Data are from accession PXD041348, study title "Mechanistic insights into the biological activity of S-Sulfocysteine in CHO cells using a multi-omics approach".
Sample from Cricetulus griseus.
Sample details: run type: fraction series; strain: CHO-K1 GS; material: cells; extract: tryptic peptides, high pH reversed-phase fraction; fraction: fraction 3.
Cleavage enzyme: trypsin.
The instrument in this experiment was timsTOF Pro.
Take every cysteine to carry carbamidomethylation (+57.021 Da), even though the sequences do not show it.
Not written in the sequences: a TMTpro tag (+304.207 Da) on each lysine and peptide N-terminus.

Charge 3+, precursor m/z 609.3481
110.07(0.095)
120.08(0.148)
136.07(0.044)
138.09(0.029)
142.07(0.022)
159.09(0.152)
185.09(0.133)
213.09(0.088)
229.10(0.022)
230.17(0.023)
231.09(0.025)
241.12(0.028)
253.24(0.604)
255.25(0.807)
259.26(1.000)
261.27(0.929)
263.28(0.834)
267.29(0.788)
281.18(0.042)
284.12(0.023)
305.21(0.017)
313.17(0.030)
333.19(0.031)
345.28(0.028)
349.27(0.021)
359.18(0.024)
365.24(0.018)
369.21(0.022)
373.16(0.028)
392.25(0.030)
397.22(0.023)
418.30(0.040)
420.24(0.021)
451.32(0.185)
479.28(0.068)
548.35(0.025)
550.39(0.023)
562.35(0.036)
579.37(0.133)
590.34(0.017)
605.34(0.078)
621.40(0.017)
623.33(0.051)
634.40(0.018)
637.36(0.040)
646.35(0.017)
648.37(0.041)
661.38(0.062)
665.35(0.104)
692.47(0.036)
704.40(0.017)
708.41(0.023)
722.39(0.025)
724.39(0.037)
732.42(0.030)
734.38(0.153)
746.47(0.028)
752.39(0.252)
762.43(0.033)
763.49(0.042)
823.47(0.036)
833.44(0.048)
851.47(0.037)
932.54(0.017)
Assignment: SSWSVPDALQK (99%)
Molecular formula: C70[13C]14H134N16[15N]4O24
Mass error: -0.3 ppm
Share of listed intensity explained: 17%
Cleavages seen: 9 of 10
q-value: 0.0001
Residues whose order the peaks leave open: P6-D7
Peak assignments: 451.32 y1, 579.37 y2, 692.47 y3, 763.49 y4, 392.25 b1, 479.28 b2, 665.35 b3, 752.39 b4, 851.47 b5, 562.35 y2-17, 746.47 y4-17, 734.38 b4-18, 833.44 b5-18, 637.36 a3, 159.09 imm W